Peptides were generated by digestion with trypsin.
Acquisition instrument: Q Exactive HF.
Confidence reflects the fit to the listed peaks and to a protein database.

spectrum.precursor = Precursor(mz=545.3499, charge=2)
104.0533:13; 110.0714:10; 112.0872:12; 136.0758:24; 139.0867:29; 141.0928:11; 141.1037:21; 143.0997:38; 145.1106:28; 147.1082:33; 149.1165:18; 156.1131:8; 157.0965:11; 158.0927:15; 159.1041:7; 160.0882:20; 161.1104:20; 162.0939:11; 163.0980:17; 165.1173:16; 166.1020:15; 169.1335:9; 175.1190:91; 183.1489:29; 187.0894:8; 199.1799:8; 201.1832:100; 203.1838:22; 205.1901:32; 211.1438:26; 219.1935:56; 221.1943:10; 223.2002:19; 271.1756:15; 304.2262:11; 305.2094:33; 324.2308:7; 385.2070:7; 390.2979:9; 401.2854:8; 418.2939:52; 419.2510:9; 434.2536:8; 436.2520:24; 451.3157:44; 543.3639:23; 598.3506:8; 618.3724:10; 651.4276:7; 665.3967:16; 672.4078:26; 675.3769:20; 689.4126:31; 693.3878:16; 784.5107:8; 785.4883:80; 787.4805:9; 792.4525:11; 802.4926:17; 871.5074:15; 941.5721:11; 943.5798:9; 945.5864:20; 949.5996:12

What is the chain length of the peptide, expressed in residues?
Length: 7 residues.

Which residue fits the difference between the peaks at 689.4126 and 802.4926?
The step is 113.0800; leucine or isoleucine (L/I) has residue mass 113.0841 and matches it.

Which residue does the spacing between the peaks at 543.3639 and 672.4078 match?
The gap equals 129.0439 and corresponds to glutamate (E), which has a residue mass of 129.0426.

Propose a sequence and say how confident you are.
- (+304.21)-LEAAILR, good, 85%

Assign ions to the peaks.
y1 +R = 175.12; y3 +IL = 401.29; y5 +AA = 543.36; y6 +E = 672.41; b1 +(+304.21)-L = 418.29; b3 +EA = 618.37; b4 +A = 689.41; b5 +I = 802.49; y1-17 = 158.09; y2-17 = 271.18; a1 = 390.30; int. EAAI = 385.21; R-17 immonium = 112.09; intact tag = 305.21

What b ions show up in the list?
b1, b3, b4 and b5.

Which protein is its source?
Sorting nexin-30 (A0A3Q1ETV1), residues 354 to 360.